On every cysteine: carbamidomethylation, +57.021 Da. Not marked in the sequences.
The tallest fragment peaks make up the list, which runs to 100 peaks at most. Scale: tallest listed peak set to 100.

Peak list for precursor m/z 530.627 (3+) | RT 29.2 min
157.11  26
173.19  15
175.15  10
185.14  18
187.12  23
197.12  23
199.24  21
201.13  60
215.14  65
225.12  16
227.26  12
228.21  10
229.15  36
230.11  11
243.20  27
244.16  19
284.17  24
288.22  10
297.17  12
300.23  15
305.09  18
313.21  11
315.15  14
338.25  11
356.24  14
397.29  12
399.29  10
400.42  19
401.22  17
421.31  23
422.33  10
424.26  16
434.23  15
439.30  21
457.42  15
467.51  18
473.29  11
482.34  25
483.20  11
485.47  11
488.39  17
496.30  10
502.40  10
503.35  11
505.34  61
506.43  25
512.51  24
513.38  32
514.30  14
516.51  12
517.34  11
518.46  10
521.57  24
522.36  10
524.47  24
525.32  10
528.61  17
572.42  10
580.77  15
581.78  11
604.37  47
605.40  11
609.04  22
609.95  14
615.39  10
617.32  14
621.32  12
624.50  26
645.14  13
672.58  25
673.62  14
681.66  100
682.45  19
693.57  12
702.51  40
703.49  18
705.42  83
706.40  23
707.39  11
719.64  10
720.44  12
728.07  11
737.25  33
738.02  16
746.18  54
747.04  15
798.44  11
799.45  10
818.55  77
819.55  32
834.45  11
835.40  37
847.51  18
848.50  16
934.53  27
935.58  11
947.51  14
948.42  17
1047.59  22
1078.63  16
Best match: VENSILSHDVVIHK, 0.99
Monoisotopic mass: 1588.8573 Da; Explained intensity: 22%; Bond coverage: 10 of 13; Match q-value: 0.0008
Labelled peaks:
* 201.13 = a2
* 229.15 = b2
* 284.17 = y2
* 315.15 = a3
* 397.29 = y3
* 424.26 = y7++
* 496.30 = y4
* 524.47 = y9++
* 580.77 = y10++
* 624.50 = y11++
* 681.66 = y12++
* 746.18 = y13++
* 847.51 = y7
* 934.53 = y8
* 935.58 = y8 M+1
* 1047.59 = y9

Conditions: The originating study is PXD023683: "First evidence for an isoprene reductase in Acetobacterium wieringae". Experimental condition: organism: enrichment culture (Acetobacterium wieringae and Comamonas sp.); material: cells; medium: H2/bicarbonate minimal medium; treatment: isoprene; time: 10 days. Cleavage enzyme: trypsin. Fragmentation was carried out by HCD, with Orbitrap Fusion Lumos as the instrument. Low-resolution MS/MS; allow 0.5 m/z on fragment masses.